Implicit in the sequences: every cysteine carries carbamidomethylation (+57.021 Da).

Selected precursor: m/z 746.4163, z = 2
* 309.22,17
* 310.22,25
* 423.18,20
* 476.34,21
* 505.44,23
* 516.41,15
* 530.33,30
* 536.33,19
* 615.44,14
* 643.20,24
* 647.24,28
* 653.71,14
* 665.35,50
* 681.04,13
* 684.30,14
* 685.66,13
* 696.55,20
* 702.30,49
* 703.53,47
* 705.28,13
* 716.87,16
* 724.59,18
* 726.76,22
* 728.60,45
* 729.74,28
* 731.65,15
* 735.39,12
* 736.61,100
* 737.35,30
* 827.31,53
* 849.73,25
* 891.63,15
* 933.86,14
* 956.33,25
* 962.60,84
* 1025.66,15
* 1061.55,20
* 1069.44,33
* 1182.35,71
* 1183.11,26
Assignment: AACGAVLLAELLER[+6.0201]
Posterior probability: 99%
Modifications: a heavy SILAC label on R14 | Molecular formula: C58[13C]6H112N18O20S | Precursor mass error: -2.8 ppm | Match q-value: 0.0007 | From protein: Solute carrier family 15 member 4 (Slc15a4, Q91W98) | Species: Mus musculus | Order not fixed by the main ion series: A1-A5, L8-A9, E13-R14
Labelled peaks: 310.22 y2, 423.18 y3, 530.33 b6, 536.33 y4, 643.20 b7, 665.35 y5, 737.35 precursor-H2O²⁺, 827.31 b9, 956.33 b10, 962.60 y8, 1061.55 y9, 1069.44 b11

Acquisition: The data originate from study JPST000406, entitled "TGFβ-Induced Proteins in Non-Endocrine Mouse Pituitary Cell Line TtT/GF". Sample source (organism): Mus musculus. Conditions of this sample: strain: TtT/GF; material: cultured cells; silac mix: vehicle (light) and TGFβ (heavy); fraction: fraction 5. The peptides result from digestion with trypsin. The peptides were measured on LTQ Orbitrap. Low-resolution MS/MS; allow 0.5 m/z on fragment masses.